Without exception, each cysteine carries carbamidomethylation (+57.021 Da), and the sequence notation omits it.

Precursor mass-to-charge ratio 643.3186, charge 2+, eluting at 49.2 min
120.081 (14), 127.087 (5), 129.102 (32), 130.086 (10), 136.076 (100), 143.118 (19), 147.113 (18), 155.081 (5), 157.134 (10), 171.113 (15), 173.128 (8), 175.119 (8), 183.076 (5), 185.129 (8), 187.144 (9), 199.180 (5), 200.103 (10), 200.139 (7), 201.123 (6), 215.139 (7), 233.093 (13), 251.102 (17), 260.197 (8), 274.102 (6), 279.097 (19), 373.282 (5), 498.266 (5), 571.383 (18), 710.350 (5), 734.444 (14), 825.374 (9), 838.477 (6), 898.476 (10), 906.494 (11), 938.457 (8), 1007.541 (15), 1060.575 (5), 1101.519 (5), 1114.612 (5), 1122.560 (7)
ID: YDTGDYPTLLK, almost certain, 99%
PTMs: none | Monoisotopic mass: 1284.6238 Da | Error: -0.9 ppm | Explained intensity: 61% | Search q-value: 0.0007 | Measured neutral mass: 1284.623 Da | Residues the ladder does not order: G4-D5, P7-T8
Interpreted peaks: {"136.076": "immonium Y", "129.102": "y1-H2O", "279.097": "b2", "571.383": "y5", "147.113": "y1", "251.102": "a2", "1007.541": "y9", "734.444": "y6", "906.494": "y8", "130.086": "y1-NH3", "187.144": "TL-CO internal", "260.197": "y2", "1122.560": "y10", "215.139": "TL internal", "274.102": "DTG internal", "373.282": "y3"}

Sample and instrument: Conditions of this sample: organism: Metallosphaera javensis and Candidatus Micrarchaeota ARM-1; material: whole cells; treatment: co-culture with symbiont ARM-1. Enzymatic digestion was performed using trypsin. Instrument: Orbitrap Exploris 480 (fragmentation by HCD).